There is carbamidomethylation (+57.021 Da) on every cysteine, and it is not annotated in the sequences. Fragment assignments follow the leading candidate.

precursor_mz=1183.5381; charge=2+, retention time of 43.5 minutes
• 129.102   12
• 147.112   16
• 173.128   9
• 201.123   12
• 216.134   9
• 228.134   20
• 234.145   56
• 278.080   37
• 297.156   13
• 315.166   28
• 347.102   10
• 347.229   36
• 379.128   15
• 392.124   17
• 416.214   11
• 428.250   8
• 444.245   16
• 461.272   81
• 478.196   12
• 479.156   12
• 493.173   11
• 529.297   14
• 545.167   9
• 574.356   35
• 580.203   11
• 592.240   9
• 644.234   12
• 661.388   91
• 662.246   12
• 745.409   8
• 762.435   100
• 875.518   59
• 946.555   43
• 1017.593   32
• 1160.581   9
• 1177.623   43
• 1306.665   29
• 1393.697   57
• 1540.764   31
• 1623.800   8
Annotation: y1 (147.112) | y2 (234.145) | y3 (347.229) | y4 (461.272) | y5 (574.356) | y6 (661.388) | y7 (762.435) | y8 (875.518) | y9 (946.555) | y10 (1017.593) | y11 (1177.623) | y12 (1306.665) | y13 (1393.697) | y14 (1540.764) | b2 (201.123) | b3 (315.166) | b4 (478.196) | b5 (592.240) | y1-H2O (129.102) | y2-H2O (216.134) | y4-NH3 (444.245) | y7-NH3 (745.409) | y15-CH4SO (1623.800) | b3-H2O (297.156) | b6-NH3 (662.246) | a2 (173.128) | int LN (228.134) | int NM(diox) (278.080) | int TNM(diox) (379.128) | int NM(diox)N (392.124) | int TSLN (416.214) | int SLNL (428.250) | int NM(diox)NS (479.156) | int TNM(diox)N (493.173)
Plausible peptides:
1. VTNM(diox)NSM(ox)FSECAALTSLNLSK, good, 90%
Formula: C96H160N26O37S3
Calculated mass: 2365.0600 Da
Precursor mass error: +0.7 ppm
Explained intensity: 94%
Bond coverage: 18 of 20
Measured neutral mass: 2365.062 Da
Residues whose order the peaks leave open: V1-T2, S6-M7

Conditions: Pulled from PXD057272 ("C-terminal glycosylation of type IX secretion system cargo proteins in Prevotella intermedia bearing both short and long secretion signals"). The sample was sourced from Prevotella intermedia ATCC 25611 = DSM 20706. Recorded for this sample: strain: ATCC 25611; medium: brain-heart infusion and tryptic soy broth with hemin, vitamin K and cysteine; time: 24 h growth. enzyme=trypsin. Which instrument? Orbitrap Fusion Lumos.